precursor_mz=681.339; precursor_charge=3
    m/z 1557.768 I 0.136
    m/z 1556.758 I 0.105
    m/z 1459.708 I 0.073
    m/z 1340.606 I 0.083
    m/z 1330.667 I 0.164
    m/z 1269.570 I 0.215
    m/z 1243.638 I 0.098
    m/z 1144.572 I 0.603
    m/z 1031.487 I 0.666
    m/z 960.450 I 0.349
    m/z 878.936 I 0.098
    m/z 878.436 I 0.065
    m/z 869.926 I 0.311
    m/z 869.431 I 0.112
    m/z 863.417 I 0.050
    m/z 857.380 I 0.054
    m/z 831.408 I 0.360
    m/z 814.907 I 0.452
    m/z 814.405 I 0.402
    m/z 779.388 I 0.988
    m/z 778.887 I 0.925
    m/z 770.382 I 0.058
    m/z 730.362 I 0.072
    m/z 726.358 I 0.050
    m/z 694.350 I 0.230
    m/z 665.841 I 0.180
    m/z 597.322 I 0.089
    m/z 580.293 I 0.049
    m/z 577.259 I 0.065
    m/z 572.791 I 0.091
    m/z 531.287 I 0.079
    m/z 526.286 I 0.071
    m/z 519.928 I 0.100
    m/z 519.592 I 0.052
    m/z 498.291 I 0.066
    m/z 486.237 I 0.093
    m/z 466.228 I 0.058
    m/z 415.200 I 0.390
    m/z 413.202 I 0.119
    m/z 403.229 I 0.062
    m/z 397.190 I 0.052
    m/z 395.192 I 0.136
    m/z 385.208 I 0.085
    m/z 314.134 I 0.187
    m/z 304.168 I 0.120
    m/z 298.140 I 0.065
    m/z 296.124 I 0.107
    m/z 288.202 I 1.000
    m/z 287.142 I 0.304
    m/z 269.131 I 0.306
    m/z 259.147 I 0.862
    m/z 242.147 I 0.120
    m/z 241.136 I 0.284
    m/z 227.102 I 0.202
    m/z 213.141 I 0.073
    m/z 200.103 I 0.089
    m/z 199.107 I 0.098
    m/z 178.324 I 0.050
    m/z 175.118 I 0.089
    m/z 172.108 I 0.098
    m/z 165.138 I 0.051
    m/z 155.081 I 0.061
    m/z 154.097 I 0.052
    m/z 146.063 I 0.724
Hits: {"(+42.01)-MLQAPESVLAEHYQDLR": "65%"}
Precursor neutral mass: 2040.995 Da
Fragment matches: 288.202 y_2, 779.388 y_13++ M+1, 778.887 y_13++, 259.147 a_2, 146.063 a_1, 1031.487 y_8, 1144.572 y_9, 814.907 y_14++ M+1, 814.405 y_14++, 415.200 b_3, 831.408 y_6, 960.450 y_7, 869.926 y_15-NH3++, 269.131 b_2-H2O, 287.142 b_2, 694.350 y_5, 227.102 internal PE, 314.134 internal PES, 665.841 y_11++, 1330.667 y_11, 1557.768 y_13 M+1, 242.147 internal LQ, 413.202 internal PESV, 869.431 y_15-H2O++, 296.124 internal PES-H2O, 1556.758 y_13, 1243.638 y_10, 172.108 internal QA-CO, 199.107 internal PE-CO, 878.936 y_15++ M+1, 486.237 b_4, 572.791 y_9++, 175.118 y_1, 200.103 internal QA, 597.322 internal PESVLA, 531.287 y_4, 1459.708 y_12, 730.362 y_12++, 526.286 internal PESVL, 298.140 internal APE, 878.436 y_15++, 403.229 y_3, 397.190 b_3-H2O

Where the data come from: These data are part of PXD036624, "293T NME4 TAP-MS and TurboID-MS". Taxonomy: Homo sapiens. Protease for the digest: trypsin. Which instrument and fragmentation? Q Exactive HF and HCD.